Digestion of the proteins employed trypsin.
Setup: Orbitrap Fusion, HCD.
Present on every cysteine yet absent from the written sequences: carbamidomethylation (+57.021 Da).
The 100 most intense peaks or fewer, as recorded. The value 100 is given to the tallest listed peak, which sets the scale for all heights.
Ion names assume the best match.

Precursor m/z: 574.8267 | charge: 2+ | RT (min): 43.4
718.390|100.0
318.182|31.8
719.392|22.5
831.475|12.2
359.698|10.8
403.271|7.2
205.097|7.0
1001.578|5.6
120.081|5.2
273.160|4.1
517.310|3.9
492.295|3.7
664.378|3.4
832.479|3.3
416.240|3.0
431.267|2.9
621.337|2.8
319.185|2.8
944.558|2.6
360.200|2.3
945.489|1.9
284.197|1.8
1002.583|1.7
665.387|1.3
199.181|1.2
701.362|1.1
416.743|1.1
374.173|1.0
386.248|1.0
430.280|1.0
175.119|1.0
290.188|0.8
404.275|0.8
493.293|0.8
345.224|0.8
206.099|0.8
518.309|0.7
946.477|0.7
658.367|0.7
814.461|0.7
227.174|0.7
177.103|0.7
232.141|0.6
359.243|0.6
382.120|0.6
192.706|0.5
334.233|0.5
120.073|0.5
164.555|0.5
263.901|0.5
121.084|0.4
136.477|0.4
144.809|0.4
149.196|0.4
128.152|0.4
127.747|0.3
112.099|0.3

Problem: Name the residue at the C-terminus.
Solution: R = arginine.

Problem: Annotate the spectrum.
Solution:
m/z 175.119: y1
m/z 232.141: y2
m/z 345.224: y3
m/z 492.295: y4
m/z 621.337: y5
m/z 718.390: y6
m/z 359.698: y6 2+
m/z 831.475: y7
m/z 416.240: y7 2+
m/z 944.558: y8
m/z 1001.578: y9
m/z 205.097: b2
m/z 318.182: b3
m/z 431.267: b4
m/z 701.362: y6-NH3
m/z 177.103: a2
m/z 290.188: a3
m/z 403.271: a4
m/z 199.181: int LL-CO
m/z 227.174: int LL
m/z 284.197: int GLL
m/z 374.173: int PEF
m/z 120.081: immonium F
m/z 121.084: immonium F isotope
m/z 206.099: b2 isotope
m/z 319.185: b3 isotope
m/z 360.200: y6 2+ isotope
m/z 404.275: a4 isotope
m/z 416.743: y7 2+ isotope
m/z 493.293: y4 isotope
m/z 719.392: y6 isotope
m/z 832.479: y7 isotope
m/z 1002.583: y9 isotope

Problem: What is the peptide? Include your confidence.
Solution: FGLLPEFIGR (confidence 99%)

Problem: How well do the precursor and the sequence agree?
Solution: The computed m/z is 574.8268; the error is therefore -0.1 ppm.

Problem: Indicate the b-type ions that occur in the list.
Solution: b2, b3 and b4.

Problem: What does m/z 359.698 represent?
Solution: m/z: 359.698 | Ion: y6 2+ | Description: the last 6 residues (PEFIGR), charge 2+